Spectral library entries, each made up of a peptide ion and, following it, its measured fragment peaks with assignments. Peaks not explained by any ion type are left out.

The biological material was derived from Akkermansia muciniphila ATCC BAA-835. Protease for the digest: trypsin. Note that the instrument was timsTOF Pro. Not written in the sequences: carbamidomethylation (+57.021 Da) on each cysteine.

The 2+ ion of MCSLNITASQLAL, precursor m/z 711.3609
292.079 ... 17 <b2>; 329.181 ... 25 <int NIT>; 388.180 ... 28 <int TASQ>
400.215 ... 36 <int NITA>; 444.275 ... 12 <y4>; 474.184 ... 14 <b4-H2O>
531.308 ... 16 <y5>; 606.235 ... 40 <b5>; 702.295 ... 23 <b6-NH3>
703.397 ... 28 <y7>; 719.317 ... 75 <b6>; 820.374 ... 33 <b7>
873.393 ... 100 <b8-H2O>; 891.407 ... 33 <b8>; 960.424 ... 57 <b9-H2O>
1088.482 ... 80 <b10-H2O>; 1106.495 ... 29 <b10>
Estimated confidence: confident, 99%

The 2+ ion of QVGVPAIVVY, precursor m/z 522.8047
268.164 ... 5 <int VPA>; 281.150 ... 38 <y2>; 282.179 ... 14 <int PAI>
285.155 ... 4 <b3>; 366.215 ... 6 <b4-H2O>; 384.221 ... 17 <b4>
464.257 ... 5 <b5-NH3>; 534.300 ... 10 <b6-H2O>; 535.281 ... 4 <b6-NH3>
552.312 ... 42 <b6>; 647.392 ... 12 <b7-H2O>; 648.372 ... 6 <b7-NH3>
665.393 ... 100 <b7>; 747.437 ... 7 <b8-NH3>; 764.464 ... 70 <b8>
Estimated confidence: confident, 98%

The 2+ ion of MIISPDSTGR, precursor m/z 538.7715
217.139 ... 21 <a2>; 245.132 ... 12 <b2>; 314.206 ... 3 <int IIS>
333.187 ... 3 <y3>; 358.214 ... 10 <b3>; 420.219 ... 8 <y4>
445.248 ... 6 <b4>; 535.250 ... 9 <y5>; 632.297 ... 87 <y6>
719.330 ... 89 <y7>; 832.412 ... 100 <y8>; 945.506 ... 10 <y9>
Estimated confidence: confident, 99%

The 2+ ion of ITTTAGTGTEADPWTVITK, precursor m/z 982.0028
316.187 ... 1 <b3>; 361.245 ... 7 <y3>; 375.189 ... 1 <int TTTA>
399.217 ... 1 <b4-H2O>; 417.232 ... 1 <b4>; 460.275 ... 2 <a5>
460.312 ... 5 <y4>; 470.259 ... 4 <b5-H2O>; 488.279 ... 3 <b5>
527.284 ... 2 <b6-H2O>; 545.286 ... 3 <b6>; 561.356 ... 2 <y5>
628.323 ... 6 <b7-H2O>; 646.337 ... 6 <b7>; 685.351 ... 7 <b8-H2O>
703.355 ... 3 <b8>; 773.885 ... 1 <y15++>; 786.391 ... 3 <b9-H2O>
804.410 ... 3 <b9>; 844.489 ... 7 <y7>; 933.455 ... 2 <b10>
1004.495 ... 2 <b11>; 1030.556 ... 2 <y9>; 1159.597 ... 1 <y10>
1260.650 ... 1 <y11>; 1730.853 ... 3 <y17-H2O>; 1962.999 ... 100 <parent>
Estimated confidence: confident, 99%